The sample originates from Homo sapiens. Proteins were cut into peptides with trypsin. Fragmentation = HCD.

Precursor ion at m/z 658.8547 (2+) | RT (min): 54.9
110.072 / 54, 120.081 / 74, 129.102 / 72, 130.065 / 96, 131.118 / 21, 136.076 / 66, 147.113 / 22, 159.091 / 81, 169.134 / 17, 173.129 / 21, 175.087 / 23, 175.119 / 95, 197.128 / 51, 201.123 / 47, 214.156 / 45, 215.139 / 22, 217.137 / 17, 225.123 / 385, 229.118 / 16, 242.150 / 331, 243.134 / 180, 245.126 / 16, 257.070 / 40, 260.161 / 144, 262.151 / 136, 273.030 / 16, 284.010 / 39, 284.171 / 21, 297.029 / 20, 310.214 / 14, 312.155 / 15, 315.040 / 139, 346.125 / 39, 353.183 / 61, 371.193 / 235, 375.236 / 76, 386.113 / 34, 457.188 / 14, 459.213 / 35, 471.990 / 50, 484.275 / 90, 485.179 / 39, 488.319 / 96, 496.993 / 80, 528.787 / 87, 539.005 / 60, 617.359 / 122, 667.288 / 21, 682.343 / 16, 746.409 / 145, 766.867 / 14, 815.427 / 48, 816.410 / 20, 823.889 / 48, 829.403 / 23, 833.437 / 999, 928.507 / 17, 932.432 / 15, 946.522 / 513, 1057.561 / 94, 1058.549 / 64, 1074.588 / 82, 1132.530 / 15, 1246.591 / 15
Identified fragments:
173.129  int. IS-CO
175.119  y1
201.123  int. IS
214.156  int. LQ-CO
215.139  a2
225.123  b2-H2O
242.150  int. LQ
243.134  b2
245.126  y2-NH3
262.151  y2
346.125  int. SEE
353.183  b3-H2O
371.193  b3
375.236  y3
484.275  b4
488.319  y4
528.787  y9-H2O++
617.359  y5
682.343  b6-H2O
746.409  y6
815.427  y7-H2O
816.410  y7-NH3
829.403  b7
833.437  y7
928.507  y8-H2O
946.522  y8
1057.561  y9-NH3
1074.588  y9
Likeliest peptide: [Acetyl]-SLQISEELLSR, very strong, 99%
Modifications: acetylation on the N-terminus
Formula: C56H97N15O21
Calculated monoisotopic mass: 1315.6983 Da
Error: -2.7 ppm
Share of listed intensity explained: 72%
Bonds covered: 9 of 10
From protein: Ligand-dependent corepressor (LCOR, Q96JN0)
Residues: 156-166
Species: Homo sapiens
Measured neutral mass: 1315.695 Da
Residues whose order the peaks leave open: S1-L2